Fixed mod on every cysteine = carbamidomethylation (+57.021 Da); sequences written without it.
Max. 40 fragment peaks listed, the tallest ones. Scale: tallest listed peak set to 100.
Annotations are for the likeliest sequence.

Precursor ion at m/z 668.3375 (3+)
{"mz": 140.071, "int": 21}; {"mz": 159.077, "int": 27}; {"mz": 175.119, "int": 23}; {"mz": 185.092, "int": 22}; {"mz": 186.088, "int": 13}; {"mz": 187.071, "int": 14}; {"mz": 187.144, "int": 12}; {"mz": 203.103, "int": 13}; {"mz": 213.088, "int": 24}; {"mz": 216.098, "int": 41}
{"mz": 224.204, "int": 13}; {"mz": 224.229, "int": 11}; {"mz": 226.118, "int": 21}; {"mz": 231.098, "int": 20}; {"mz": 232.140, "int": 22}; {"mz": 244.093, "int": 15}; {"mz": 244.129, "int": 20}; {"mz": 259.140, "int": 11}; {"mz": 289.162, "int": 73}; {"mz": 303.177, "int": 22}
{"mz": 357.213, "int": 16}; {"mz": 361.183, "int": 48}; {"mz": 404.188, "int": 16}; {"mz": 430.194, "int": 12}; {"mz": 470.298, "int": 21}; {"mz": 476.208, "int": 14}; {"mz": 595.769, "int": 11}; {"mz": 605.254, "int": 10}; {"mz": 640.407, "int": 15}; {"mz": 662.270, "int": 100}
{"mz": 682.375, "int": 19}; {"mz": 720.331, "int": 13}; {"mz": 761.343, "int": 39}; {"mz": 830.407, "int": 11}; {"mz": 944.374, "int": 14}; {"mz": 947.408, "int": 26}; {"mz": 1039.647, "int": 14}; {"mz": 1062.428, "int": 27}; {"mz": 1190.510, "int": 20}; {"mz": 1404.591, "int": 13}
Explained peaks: {"175.119": "y1 +R", "232.140": "y2 +G", "361.183": "y3 +E", "476.208": "y4 +D", "605.254": "y5 +E", "662.270": "y6 +G", "761.343": "y7 +V", "947.408": "y9 +GE", "1062.428": "y10 +D", "595.769": "y11++ +K", "830.407": "y15++", "231.098": "b2 +ET", "213.088": "b2-H2O", "682.375": "b6-H2O", "203.103": "a2", "159.077": "internal-GE-CO", "187.071": "internal-GE", "244.129": "internal-DK", "357.213": "internal-IDK", "430.194": "internal-KDGE", "470.298": "internal-IDKL"}
Best hit: ETIDKLIKDGEVGEDEGR
Assignment confidence: 99%
Modified residues: none
Calculated mass: 2001.9855 Da
Error: +2.6 ppm
Matched intensity: 58%
Bonds covered: 12 of 17
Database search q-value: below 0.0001
Order not fixed by the main ion series: E1-T2, D4-I7, G10-E11

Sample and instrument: Source organism: Streptomyces peucetius subsp. caesius. Cleavage enzyme: trypsin. MS2 spectra: HCD, acquired on Q Exactive HF.